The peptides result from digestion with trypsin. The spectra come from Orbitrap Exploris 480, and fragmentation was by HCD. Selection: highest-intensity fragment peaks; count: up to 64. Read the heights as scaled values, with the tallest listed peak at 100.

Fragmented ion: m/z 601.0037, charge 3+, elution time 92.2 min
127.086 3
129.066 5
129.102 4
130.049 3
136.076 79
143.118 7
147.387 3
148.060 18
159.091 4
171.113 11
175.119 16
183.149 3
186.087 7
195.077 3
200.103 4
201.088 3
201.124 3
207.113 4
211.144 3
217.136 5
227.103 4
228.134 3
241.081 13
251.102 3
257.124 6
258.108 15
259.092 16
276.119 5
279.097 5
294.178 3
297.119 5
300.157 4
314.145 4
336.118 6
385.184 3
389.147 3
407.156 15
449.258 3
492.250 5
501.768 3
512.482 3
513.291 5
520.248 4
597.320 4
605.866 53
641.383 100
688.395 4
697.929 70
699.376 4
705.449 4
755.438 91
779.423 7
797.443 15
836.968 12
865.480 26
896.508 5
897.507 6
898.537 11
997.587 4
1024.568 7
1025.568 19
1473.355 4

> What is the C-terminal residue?
Arginine (R)

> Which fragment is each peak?
175.12 y1 +R, 688.40 y6, 898.54 y8 +PL, 605.87 y11++ +GVR, 641.38 y12++ +A, 697.93 y13++ +L, 755.44 y14++ +D, 836.97 y15++ +Y, 865.48 y16++ +G, 129.07 b2 +AG, 407.16 b4 +YD, 520.25 b5 +L, 389.15 b4-H2O, 492.25 b10-NH3++, 201.12 int(SL), 228.13 int(AGV), 251.10 int(YD-CO), 279.10 int(YD), 300.16 int(DLA), 336.12 int(GYD), 136.08 imm. Y

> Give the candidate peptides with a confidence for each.
AGYDLAGVRPLLESLAR
Certainty: 99%
Could also be: -
Looks chimeric with: IPSGIETVVAGIEAGGAQE, charge 3, m/z 599.98; its peaks: 148.06 y1, 211.14 b2, 276.12 y2, 597.32 b6, 797.44 b8, 896.51 b9, 1024.57 b11